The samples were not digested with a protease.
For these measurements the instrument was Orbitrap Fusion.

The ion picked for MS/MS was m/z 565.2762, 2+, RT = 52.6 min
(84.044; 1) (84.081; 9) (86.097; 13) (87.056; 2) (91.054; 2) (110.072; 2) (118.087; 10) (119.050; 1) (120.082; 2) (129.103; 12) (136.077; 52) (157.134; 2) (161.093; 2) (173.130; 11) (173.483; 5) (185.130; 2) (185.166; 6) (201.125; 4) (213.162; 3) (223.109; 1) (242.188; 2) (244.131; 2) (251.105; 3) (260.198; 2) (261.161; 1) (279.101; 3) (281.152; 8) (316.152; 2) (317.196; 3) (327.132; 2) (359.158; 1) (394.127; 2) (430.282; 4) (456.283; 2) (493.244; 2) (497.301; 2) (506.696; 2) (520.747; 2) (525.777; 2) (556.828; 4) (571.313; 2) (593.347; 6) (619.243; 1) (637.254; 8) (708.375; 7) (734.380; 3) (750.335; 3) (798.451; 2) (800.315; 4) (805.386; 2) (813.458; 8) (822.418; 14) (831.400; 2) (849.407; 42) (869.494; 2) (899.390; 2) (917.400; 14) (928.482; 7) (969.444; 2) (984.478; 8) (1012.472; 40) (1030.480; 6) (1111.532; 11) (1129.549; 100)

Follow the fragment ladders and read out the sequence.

With a charge of 2+, the precursor at m/z 565.2762 amounts to 1128.538 Da as a neutral molecule.

Take water plus a proton (19.018) as the start and read the y series from the C-terminus:
y1 118.087: +99.069 = V
y2 281.152: +163.065 = Y
y(n) 917.400: +636.248 = a gap, not read here
y(n) 1030.480: +113.080 = L/I
What remains between the final y ion and the whole peptide (MH+)? 99.07 = V

Series: b; read from: N-terminus; start: a proton (1.007):
b2 213.162: +212.155 = perhaps L/I + V (order unknown)
b4 456.283: +243.121 = perhaps D + K, or R + S (order unknown)
b5 571.313: +115.030 = D
b6 734.380: +163.067 = Y
b7 849.407: +115.027 = D
b8 1012.472: +163.065 = Y
Delta mass, final b ion to full peptide (MH+ minus water): 99.06 = V

That gives VL{243.121}DYDYV; these steps do not settle the rest. L stands for leucine or isoleucine, which have the same mass.

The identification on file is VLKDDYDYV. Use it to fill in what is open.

- KD: calculated 243.122, observed 243.121
The peptide's calculated mass is 1128.534 Da.

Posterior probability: 99%
Explained peaks:
y1 118.087
y2 281.152
y7 917.400
y8 1030.480
b2 213.162
b4 456.283
b5 571.313
b6 734.380
b7 849.407
b8 1012.472
y7-18 899.390
b7-18 831.400
a2 185.166
a8 984.478
p 1129.549
int LK 242.188
int KD 244.131
int DY-28 251.105
int DY 279.101
int KDD 359.158
int DDY 394.127
Imm-K-17 84.081
Imm-L/I 86.097
Imm-Y 136.077
Likely interfering peptide: GSYNDYLRAA (2+), giving y2 161.093, y3 317.196, y4 430.282, y5 593.347, y6 708.375, y7 822.418